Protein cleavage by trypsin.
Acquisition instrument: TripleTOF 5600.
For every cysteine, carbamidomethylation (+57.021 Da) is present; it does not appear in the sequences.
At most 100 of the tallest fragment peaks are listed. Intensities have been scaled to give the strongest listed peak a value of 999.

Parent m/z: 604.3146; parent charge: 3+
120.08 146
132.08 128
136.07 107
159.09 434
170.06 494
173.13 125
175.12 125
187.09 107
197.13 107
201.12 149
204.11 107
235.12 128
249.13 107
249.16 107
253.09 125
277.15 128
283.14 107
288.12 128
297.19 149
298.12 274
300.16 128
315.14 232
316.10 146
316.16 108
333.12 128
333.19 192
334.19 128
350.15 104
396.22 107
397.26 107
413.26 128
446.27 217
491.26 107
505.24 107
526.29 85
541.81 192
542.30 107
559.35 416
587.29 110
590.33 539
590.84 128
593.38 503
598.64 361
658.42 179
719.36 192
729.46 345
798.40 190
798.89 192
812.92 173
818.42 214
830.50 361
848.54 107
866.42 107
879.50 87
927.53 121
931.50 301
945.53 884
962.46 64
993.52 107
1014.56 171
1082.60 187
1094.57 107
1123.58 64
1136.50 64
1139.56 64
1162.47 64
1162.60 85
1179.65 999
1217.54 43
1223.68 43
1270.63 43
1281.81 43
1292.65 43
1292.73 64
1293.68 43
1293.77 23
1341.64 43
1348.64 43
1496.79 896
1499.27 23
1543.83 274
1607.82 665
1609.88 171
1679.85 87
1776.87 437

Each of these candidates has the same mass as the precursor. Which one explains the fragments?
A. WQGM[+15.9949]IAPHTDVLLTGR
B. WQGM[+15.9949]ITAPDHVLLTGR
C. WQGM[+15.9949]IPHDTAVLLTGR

C

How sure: 99%
Fragment ions: 159.09 [immonium W] | 175.12 [y1] | 235.12 [int PH] | 253.09 [int HD] | 298.12 [b2-NH3] | 315.14 [b2] | 316.16 [y3-NH3] | 333.12 [int QGM[+15.9949]] | 333.19 [y3] | 350.15 [int PHD] | 446.27 [y4] | 541.81 [y10++] | 559.35 [y5] | 590.33 [y11++] | 598.64 [parent-NH3+++] | 658.42 [y6] | 729.46 [y7] | 812.92 [y15++] | 830.50 [y8] | 927.53 [y9-H2O] | 945.53 [y9] | 1082.60 [y10] | 1136.50 [b10-NH3] | 1179.65 [y11] | 1292.73 [y12] | 1348.64 [b12-NH3] | 1496.79 [y14] | 1607.82 [y15-NH3]